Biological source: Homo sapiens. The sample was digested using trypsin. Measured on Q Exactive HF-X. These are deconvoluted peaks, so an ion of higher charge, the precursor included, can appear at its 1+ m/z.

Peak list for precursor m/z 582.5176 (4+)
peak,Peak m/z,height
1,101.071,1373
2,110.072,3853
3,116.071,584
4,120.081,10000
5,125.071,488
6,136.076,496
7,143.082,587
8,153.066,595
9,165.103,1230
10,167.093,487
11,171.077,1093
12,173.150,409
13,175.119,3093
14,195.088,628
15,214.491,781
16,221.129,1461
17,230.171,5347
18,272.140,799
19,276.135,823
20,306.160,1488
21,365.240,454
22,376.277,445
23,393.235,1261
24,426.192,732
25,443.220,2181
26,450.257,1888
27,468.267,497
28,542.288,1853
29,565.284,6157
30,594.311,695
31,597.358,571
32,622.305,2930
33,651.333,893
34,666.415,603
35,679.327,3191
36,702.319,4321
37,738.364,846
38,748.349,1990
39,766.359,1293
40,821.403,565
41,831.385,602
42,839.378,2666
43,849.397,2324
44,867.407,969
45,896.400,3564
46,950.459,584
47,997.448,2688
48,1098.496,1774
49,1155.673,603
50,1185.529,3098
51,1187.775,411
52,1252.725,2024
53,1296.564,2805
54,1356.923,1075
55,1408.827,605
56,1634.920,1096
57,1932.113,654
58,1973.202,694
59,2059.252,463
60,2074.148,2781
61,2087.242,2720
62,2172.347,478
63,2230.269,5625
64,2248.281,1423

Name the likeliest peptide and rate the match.
[TMT6plex]-YGDGGSTFQSTTGHC[Carbamidomethyl]VHMR (confidence 99%)

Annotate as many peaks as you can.
ion	m/z
y1+	175.12
y2+	306.16
y3+	443.22
y4+	542.29
y5+	702.32
y6+	839.38
y7+	896.40
y8+	997.45
y9+	1098.50
y10+	1185.53
b1+	393.24
b2+	450.26
b3+	565.28
b4+	622.31
b5+	679.33
b6+	766.36
b7+	867.41
y3-NH3+	426.19
y11-NH3+	1296.56
b6-H2O+	748.35
b7-H2O+	849.40
a1+	365.24
a4+	594.31
a5+	651.33
a6+	738.36
internal GH-CO	167.09
internal GH	195.09
internal FQ	276.14
Imm-Q	101.07
Imm-H	110.07
Imm-F	120.08
Imm-Y	136.08
whole tag	230.17

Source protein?
Heterogeneous nuclear ribonucleoprotein H (HNRNPH1, P31943), residues 276 to 294.

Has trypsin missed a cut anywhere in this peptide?
No.